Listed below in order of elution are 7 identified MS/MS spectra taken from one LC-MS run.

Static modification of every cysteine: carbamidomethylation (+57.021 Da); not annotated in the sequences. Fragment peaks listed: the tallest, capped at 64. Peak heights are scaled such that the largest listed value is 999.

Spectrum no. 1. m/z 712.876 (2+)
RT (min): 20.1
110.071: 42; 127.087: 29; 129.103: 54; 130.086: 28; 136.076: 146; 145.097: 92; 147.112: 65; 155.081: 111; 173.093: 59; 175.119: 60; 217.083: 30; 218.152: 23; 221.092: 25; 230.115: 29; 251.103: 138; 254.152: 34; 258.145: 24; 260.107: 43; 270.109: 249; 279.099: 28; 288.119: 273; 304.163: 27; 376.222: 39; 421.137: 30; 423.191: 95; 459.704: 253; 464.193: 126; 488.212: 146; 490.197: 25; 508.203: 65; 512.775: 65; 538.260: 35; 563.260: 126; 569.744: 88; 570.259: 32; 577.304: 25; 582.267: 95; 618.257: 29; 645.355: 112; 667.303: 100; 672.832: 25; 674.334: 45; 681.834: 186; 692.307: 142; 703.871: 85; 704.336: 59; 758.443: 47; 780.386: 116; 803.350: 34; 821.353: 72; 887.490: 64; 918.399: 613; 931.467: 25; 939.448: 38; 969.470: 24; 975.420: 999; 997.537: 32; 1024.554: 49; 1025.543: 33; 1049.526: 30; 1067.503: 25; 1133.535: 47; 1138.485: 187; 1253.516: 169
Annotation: 147.11 (y1 +K), 376.22 (y3 +TQ), 645.36 (y6 +PTA), 758.44 (y7 +I), 887.49 (y8 +E), 1024.55 (y9 +H), 512.78 (y9^2+), 577.30 (y10^2+ +E), 538.26 (b5), 667.30 (b6 +E), 780.39 (b7 +I), 1049.53 (b10 +PTA), 129.10 (y1-H2O), 130.09 (y1-NH3), 258.15 (y2-NH3), 254.15 (b3-H2O), 703.87 (precursor-H2O^2+), 110.07 (Imm-H)
Top hit: ASIEHEIPTATQK - secure
Looks chimeric with: ATDYGPEEVCER/2 at m/z 713.30, with 173.09 (b2), 175.12 (y1), 288.12 (b3), 304.16 (y2), 464.19 (y3), 508.20 (b5), 563.26 (y4), 692.31 (y5), 918.40 (y7), 975.42 (y8), 1138.49 (y9), 1253.52 (y10)

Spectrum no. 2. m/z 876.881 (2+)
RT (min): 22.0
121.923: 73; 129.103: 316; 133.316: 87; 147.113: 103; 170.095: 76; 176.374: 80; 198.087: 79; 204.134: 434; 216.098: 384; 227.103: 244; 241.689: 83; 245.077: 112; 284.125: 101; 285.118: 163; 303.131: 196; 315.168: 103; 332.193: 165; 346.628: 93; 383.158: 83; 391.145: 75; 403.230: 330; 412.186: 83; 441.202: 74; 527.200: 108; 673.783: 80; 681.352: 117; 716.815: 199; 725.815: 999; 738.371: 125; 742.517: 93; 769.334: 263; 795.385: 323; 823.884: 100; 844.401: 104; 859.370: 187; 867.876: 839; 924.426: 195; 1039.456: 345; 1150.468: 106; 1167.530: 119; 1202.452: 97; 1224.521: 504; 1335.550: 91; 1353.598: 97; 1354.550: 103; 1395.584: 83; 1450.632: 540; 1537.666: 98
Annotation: 147.11 (y1 +K), 204.13 (y2 +G), 332.19 (y3 +Q), 403.23 (y4 +A), 681.35 (y6 +FM), 738.37 (y7 +G), 795.39 (y8 +G), 924.43 (y9 +E), 1039.46 (y10 +D), 1167.53 (y11 +Q), 1224.52 (y12 +G), 1353.60 (y13 +E), 1450.63 (y14 +P), 725.82 (y14^2+), 1537.67 (y15 +S), 769.33 (y15^2+), 216.10 (b2 +QS), 303.13 (b3 +S), 129.10 (y1-H2O), 315.17 (y3-NH3), 1150.47 (y11-NH3), 1335.55 (y13-H2O), 716.82 (y14-H2O^2+), 198.09 (b2-H2O), 285.12 (b3-H2O), 383.16 (b4-NH3), 1202.45 (b12-NH3), 867.88 (precursor-H2O^2+), 227.10 (internal PE), 245.08 (internal DE), 284.13 (internal PEG), 412.19 (internal PEGQ)
Top hit: QSSPEGQDEGGFMAQGK - secure

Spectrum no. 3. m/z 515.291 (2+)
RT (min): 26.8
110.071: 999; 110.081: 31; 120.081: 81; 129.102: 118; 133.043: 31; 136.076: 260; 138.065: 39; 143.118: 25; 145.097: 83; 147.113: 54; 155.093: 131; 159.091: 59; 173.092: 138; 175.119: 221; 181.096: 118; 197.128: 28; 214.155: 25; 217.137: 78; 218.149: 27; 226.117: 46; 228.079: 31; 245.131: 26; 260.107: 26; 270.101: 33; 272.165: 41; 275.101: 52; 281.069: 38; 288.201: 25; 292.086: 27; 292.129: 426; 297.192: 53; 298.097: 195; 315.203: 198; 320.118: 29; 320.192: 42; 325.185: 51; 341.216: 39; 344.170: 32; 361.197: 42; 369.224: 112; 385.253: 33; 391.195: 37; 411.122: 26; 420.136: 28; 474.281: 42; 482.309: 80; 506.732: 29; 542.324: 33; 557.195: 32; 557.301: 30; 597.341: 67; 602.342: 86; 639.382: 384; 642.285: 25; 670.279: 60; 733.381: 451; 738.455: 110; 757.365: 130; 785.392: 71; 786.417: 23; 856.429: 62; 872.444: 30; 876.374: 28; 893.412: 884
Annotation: 147.11 (y1 +K), 218.15 (y2 +A), 315.20 (y3 +P), 542.32 (y6 +GAV), 639.38 (y7 +P), 320.19 (y7^2+), 738.46 (y8 +V), 292.13 (b2 +YQ), 391.20 (b3 +V), 129.10 (y1-H2O), 297.19 (y3-H2O), 275.10 (b2-NH3), 226.12 (internal PGA), 325.19 (internal QVP), 136.08 (Imm-Y)
Top hit: YQVPGAVPAK - secure
Looks chimeric with: HCMQLWR/2 at m/z 515.74, with 175.12 (y1), 298.10 (b2), 361.20 (y2), 474.28 (y3), 557.20 (b4), 602.34 (y4), 670.28 (b5), 733.38 (y5), 893.41 (y6)

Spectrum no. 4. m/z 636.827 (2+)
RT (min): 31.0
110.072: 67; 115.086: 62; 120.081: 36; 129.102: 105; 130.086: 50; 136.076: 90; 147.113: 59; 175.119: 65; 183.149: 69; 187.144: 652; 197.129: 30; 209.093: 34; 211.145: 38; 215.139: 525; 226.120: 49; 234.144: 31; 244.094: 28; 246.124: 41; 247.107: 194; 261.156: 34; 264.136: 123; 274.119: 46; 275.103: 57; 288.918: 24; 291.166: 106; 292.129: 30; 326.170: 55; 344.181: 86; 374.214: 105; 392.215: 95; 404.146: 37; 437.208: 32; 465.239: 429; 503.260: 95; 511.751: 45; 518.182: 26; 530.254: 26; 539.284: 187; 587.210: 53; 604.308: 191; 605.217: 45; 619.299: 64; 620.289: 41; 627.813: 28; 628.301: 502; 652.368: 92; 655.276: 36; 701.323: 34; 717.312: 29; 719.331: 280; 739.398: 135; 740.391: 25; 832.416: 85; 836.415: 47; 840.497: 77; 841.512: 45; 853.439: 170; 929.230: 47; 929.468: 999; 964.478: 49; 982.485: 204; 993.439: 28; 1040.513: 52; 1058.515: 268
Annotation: 175.12 (y1 +R), 374.21 (y4 +GAA), 503.26 (y5 +E), 604.31 (y6 +T), 719.33 (y7 +D), 832.42 (y8 +L), 929.47 (y9 +P), 465.24 (y9^2+), 1058.52 (y10 +E), 215.14 (b2 +TL), 344.18 (b3 +E), 701.32 (y7-H2O), 197.13 (b2-H2O), 326.17 (b3-H2O), 187.14 (a2), 627.81 (precursor-H2O^2+), 183.15 (internal PL-CO), 211.15 (internal PL)
Top hit: TLEPLDTEGAAR - secure
Looks chimeric with: QYENSIFTGSK/2 at m/z 637.30, with 147.11 (y1), 234.14 (y2), 291.17 (y3), 292.13 (b2), 392.22 (y4), 539.28 (y5), 652.37 (y6), 739.40 (y7), 853.44 (y8), 982.49 (y9)

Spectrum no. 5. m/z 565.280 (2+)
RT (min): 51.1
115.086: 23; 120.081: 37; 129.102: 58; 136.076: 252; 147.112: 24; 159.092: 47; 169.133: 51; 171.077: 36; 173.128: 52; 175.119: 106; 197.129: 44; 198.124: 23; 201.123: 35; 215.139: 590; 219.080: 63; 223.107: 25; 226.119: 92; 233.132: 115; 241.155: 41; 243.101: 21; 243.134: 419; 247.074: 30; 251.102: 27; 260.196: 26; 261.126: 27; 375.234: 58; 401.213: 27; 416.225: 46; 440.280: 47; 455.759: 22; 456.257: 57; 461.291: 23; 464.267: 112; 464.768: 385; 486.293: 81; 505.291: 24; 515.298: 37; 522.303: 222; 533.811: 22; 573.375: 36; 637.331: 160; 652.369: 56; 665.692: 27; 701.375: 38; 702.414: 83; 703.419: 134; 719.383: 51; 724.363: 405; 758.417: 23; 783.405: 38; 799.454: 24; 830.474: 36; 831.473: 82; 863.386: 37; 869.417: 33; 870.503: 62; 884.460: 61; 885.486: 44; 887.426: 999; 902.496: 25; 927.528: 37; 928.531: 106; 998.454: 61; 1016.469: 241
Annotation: 175.12 (y1 +R), 375.23 (y3 +SI), 522.30 (y4 +F), 637.33 (y5 +D), 724.36 (y6 +S), 887.43 (y7 +Y), 1016.47 (y8 +E), 243.13 (b2 +LE), 869.42 (y7-H2O), 998.45 (y8-H2O), 215.14 (a2), 223.11 (internal YS-CO), 251.10 (internal YS), 120.08 (Imm-F), 136.08 (Imm-Y)
Top hit: LEYSDFSIR - secure
Looks chimeric with: LSPQELTALR/2 at m/z 564.32, with 201.12 (b2), 573.38 (y5), 702.41 (y6), 830.47 (y7), 927.53 (y8)

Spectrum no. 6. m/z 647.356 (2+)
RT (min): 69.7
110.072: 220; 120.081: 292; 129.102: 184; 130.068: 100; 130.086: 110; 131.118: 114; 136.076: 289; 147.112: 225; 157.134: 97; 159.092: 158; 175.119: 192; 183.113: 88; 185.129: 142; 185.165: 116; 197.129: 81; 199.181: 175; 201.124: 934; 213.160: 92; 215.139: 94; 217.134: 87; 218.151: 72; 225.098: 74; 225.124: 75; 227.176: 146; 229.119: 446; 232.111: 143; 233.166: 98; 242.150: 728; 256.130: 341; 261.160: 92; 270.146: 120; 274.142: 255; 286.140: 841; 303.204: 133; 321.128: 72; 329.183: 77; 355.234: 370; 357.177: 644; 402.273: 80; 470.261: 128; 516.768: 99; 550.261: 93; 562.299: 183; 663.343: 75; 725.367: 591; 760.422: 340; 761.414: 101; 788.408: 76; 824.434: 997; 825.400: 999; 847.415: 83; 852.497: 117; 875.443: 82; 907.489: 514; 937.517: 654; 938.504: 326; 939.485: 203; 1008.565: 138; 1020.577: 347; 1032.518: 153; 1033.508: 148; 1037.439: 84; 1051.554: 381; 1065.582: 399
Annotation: 147.11 (y1 +K), 218.15 (y2 +A), 760.42 (y7), 907.49 (y8 +F), 1020.58 (y9 +L), 274.14 (b3 +SSV), 761.41 (b7), 129.10 (y1-H2O), 130.09 (y1-NH3), 201.12 (y2-NH3), 256.13 (b3-H2O), 120.08 (Imm-F)
Top hit: SSVLFLNSLDAK - secure

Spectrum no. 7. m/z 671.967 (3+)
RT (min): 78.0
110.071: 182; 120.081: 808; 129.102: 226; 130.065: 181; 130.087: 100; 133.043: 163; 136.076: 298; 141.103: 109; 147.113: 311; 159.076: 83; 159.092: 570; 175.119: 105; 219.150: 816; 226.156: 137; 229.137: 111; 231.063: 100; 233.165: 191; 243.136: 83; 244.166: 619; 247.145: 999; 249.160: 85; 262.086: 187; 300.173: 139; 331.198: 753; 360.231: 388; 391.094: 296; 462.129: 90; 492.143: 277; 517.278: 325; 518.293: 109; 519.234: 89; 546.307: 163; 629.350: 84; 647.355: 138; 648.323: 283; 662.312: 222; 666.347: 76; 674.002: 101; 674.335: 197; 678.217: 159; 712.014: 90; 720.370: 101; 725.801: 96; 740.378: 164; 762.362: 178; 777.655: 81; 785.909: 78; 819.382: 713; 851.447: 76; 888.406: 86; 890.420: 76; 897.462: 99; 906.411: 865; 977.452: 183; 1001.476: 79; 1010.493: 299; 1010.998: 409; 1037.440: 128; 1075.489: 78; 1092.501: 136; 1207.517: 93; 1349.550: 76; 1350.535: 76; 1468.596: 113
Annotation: 147.11 (y1 +K), 244.17 (y2 +P), 331.20 (y3 +S), 517.28 (y4 +W), 648.32 (y5 +M), 762.36 (y6 +N), 819.38 (y7 +G), 906.41 (y8 +S), 977.45 (y9 +A), 1207.52 (y11 +DD), 1468.60 (y13 +TC), 247.15 (b2 +VF), 360.23 (b3 +I), 546.31 (b4 +W), 647.36 (b5 +T), 1037.44 (b8 +CDD), 129.10 (y1-H2O), 130.09 (y1-NH3), 226.16 (y2-H2O), 888.41 (y8-H2O), 229.14 (b2-H2O), 629.35 (b5-H2O), 1349.55 (b12-NH3), 219.15 (a2), 159.08 (internal AS), 231.06 (internal DD), 262.09 (internal TC), 300.17 (internal IW), 391.09 (internal CDD), 462.13 (internal CDDA), 492.14 (internal TCDD), 120.08 (Imm-F), 133.04 (Imm-C(cam)), 159.09 (Imm-W)
Top hit: VFIWTCDDASGNMWSPK - secure

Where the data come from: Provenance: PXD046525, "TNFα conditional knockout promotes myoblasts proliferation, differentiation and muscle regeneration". Material from Mus musculus was analysed. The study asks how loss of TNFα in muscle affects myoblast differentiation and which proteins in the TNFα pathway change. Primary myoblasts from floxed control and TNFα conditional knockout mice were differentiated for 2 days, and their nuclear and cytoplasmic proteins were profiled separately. Recorded for this sample: material: primary myoblasts; genotype: floxed control (Tnf flox); time: 2 days differentiation; extract: cytoplasmic protein fraction. Proteins were subjected to digestion with trypsin. The measurements used Orbitrap Exploris 480 as the mass spectrometer and HCD for fragmentation.